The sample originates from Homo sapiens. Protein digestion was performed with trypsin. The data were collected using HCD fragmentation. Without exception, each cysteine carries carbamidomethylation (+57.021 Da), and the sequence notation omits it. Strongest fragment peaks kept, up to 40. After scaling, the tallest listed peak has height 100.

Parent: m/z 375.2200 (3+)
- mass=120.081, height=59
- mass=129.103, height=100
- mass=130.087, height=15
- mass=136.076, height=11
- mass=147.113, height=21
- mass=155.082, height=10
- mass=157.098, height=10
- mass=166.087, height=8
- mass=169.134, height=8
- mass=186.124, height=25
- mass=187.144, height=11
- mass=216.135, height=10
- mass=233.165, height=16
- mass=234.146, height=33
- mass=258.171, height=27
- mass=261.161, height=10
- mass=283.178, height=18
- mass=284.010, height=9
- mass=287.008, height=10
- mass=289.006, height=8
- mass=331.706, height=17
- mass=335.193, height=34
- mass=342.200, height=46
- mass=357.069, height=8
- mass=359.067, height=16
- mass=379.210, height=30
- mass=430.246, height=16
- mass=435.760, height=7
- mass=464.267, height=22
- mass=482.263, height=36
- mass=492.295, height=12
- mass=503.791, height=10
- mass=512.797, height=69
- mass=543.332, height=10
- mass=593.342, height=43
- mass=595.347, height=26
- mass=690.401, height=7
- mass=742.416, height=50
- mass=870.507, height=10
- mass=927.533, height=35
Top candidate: VPGKFLFTSK
Match probability: 90%
Calculated mass: 1122.6437 Da | Backbone bonds with an ion: 9 of 9 | Source protein: Diphthine methyltransferase (DPH7, Q9BTV6) | Precursor neutral mass: 1122.638 Da | Residues the ladder does not order: none
Assignments:
- imm F, 120.081
- y1-H2O, 129.103
- y1-NH3, 130.087
- y1, 147.113
- int. PG, 155.082
- a2, 169.134
- int. GK, 186.124
- y2-H2O, 216.135
- int. FL-CO, 233.165
- y2, 234.146
- int. FL, 261.161
- int. PGK, 283.178
- y3, 335.193
- y9(3+), 342.200
- int. PGKF, 430.246
- y7(2+), 435.760
- y8(2+), 464.267
- y4, 482.263
- y9-H2O(2+), 503.791
- y9(2+), 512.797
- int. PGKFL, 543.332
- y5, 595.347
- int. PGKFLF, 690.401
- y6, 742.416
- y7, 870.507
- y8, 927.533